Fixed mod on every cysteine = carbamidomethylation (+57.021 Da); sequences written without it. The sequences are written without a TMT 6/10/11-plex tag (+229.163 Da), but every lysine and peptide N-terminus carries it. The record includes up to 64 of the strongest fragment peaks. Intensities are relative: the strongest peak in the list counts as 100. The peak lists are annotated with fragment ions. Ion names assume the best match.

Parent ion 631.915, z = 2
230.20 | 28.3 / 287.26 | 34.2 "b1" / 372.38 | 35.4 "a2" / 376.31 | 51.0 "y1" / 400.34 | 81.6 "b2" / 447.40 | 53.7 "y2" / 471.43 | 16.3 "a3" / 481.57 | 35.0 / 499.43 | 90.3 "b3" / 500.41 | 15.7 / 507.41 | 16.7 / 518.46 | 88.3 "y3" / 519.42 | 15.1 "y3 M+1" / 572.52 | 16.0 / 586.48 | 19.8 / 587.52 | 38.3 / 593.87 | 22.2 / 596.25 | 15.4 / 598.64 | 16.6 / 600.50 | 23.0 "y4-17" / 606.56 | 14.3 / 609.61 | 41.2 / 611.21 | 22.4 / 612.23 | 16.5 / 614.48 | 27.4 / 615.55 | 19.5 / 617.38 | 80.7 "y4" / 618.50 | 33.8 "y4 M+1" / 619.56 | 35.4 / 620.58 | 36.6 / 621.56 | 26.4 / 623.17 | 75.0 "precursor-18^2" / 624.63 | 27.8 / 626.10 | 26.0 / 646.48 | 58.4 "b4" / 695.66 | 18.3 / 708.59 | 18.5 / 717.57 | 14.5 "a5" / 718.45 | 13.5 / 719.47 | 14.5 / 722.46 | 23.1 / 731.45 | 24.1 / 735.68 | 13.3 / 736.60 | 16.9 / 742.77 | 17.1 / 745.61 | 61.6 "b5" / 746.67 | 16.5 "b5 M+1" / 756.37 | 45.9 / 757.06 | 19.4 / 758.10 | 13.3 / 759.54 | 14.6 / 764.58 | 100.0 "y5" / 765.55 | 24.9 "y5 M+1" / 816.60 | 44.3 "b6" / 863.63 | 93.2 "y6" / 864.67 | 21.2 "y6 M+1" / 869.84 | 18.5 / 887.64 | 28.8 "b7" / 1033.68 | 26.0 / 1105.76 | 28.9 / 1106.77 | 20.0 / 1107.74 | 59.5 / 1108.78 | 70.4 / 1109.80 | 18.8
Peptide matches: {"GIVFVAAK": "confident, 99%"}
PTMs: only the fixed ones
Molecular formula: C55[13C]8H105N11[15N]2O13
Theoretical neutral mass: 1261.8164 Da
Explained intensity: 53%
Specificity: one end was not made by the enzyme

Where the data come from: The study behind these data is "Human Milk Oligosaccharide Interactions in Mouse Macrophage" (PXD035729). In terms of species, the sample is from Mus musculus. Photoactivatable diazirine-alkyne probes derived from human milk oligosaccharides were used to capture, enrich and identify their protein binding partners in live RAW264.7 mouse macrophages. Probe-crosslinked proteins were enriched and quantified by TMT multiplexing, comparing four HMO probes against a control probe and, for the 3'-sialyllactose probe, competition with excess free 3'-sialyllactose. The sample: strain: RAW 264.7; material: macrophage cells; extract: streptavidin enrichment of probe-crosslinked proteins. Digestion protease: trypsin. Fragmentation was carried out by CID. The fragment scans are low resolution (about ±0.5 m/z).